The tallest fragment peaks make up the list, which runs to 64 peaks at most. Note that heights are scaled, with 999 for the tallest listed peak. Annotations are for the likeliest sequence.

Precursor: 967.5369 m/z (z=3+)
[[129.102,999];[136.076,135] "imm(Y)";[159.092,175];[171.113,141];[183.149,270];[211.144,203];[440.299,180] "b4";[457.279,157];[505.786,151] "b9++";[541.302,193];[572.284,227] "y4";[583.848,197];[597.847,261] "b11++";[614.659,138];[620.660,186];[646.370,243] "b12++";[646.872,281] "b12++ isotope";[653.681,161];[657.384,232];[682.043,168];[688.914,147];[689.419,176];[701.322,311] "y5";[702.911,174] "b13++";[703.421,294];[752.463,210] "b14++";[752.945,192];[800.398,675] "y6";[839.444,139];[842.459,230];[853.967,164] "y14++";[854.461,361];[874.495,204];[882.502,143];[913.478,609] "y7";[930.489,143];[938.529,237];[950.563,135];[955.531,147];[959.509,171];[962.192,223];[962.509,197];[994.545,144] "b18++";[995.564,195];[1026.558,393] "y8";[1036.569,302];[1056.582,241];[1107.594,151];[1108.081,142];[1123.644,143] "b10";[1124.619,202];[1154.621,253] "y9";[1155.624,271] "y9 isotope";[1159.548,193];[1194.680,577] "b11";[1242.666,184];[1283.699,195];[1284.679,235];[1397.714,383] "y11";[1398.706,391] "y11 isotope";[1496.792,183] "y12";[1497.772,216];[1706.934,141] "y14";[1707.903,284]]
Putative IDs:
- IARVPSKEEIAPIVNEQLIVEFYSR (99%)
Mods: none | Chemical formula: C132H214N34O39 | Monoisotopic mass: 2899.5807 Da | Precursor mass error: +2.8 ppm | Intensity explained: 42% | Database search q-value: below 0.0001 | Protein match: Small ribosomal subunit protein uS4 (rpsD, B2UNG3) | Species: Akkermansia muciniphila | Precursor neutral mass: 2899.589 Da

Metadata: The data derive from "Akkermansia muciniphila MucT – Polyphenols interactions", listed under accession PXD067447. The sample comes from Akkermansia muciniphila ATCC BAA-835. Sample conditions: strain: MucT (ATCC BAA-835); material: cells; medium: basal medium; treatment: vehicle control; time: 12 h. Protease for the digest: trypsin. Recorded with HCD fragmentation (instrument: Orbitrap Exploris 480).